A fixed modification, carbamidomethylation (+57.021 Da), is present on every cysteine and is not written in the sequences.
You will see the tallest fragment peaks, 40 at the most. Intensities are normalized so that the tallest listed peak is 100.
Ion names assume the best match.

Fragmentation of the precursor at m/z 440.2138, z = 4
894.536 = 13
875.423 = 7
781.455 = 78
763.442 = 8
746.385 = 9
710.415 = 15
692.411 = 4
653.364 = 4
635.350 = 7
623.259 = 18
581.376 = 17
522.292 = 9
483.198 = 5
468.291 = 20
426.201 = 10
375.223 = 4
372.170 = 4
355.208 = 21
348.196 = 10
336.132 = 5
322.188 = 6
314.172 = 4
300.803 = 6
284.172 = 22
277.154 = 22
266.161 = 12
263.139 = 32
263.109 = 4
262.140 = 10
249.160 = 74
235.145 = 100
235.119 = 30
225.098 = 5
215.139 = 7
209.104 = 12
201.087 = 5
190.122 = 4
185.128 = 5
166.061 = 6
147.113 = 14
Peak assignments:
- 147.113: y1
- 262.140: y2
- 375.223: y3
- 522.292: y4
- 746.385: y6
- 875.423: y7
- 235.119: b2
- 623.259: b5
Call: PHLCDFLESHFLDK
Est. probability: 0.99
Modifications: only the fixed ones | Elemental formula: C80H116N20O23S | Precursor error: +1.0 ppm | Matched intensity: 15% | Bond coverage: 8 of 13 | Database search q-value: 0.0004 | Residues the ladder does not order: P1-H2, L3-D5, F6-L7, S9-H10

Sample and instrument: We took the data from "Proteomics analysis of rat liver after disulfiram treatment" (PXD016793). This one is from Rattus norvegicus. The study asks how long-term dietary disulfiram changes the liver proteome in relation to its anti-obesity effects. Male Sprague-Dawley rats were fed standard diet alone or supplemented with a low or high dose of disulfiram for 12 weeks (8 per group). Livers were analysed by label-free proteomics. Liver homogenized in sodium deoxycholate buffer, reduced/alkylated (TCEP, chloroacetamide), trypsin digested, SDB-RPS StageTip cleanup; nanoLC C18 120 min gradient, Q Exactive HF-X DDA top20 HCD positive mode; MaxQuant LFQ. Sample conditions: strain: Sprague-Dawley; material: liver; treatment: none (standard diet alone); dose: 0 mg/kg body weight; medium: standard diet; time: 12 weeks. Proteolytic enzyme: trypsin. Ion dissociation was performed by HCD.